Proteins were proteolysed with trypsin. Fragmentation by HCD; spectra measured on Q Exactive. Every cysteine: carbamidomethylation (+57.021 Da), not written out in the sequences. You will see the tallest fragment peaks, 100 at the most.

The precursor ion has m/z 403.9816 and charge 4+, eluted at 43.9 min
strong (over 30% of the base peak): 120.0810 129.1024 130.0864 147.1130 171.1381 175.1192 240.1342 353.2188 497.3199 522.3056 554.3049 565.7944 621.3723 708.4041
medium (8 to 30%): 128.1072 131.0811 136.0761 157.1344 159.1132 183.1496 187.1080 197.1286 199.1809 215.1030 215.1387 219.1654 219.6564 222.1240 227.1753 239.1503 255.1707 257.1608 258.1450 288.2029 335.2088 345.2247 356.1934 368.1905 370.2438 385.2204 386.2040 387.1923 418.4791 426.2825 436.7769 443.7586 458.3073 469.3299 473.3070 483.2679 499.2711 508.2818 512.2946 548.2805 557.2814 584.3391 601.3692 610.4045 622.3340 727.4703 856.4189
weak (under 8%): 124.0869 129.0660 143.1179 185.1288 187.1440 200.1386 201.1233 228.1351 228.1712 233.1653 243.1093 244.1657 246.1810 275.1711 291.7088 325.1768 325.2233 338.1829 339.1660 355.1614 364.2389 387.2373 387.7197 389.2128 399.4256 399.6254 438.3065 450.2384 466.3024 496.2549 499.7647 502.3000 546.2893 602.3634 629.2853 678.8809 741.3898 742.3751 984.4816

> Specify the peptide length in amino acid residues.
Its length is 13 residues.

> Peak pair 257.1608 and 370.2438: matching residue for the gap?
gap=113.0830; residue=leucine or isoleucine (L/I); residue mass=113.0841

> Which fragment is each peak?
mz,ion
129.1024,y1-H2O
240.1342,b2-NH3
565.7944,y9++
353.2188,b3-NH3
120.0810,b2-H2O++
147.1130,y1
130.0864,y1-NH3
443.7586,y7++
508.2818,y8++
622.3340,y10++
258.1450,y2-NH3
385.2204,internal-IRD
557.2814,y9-NH3++
257.1608,b2
239.1503,b2-H2O
370.2438,b3
356.1934,internal-LNQ
499.2711,y8-H2O++
499.7647,y8-NH3++
466.3024,b4-NH3
233.1653,b4-H2O++
275.1711,y2
502.3000,y4
678.8809,y11++
389.2128,y3

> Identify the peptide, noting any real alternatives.
QKIIDEIRDLNQK
How sure: almost certain

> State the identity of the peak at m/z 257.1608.
The ion at m/z 257.1608 is b2, corresponding to the first 2 residues (QK), charge 1+.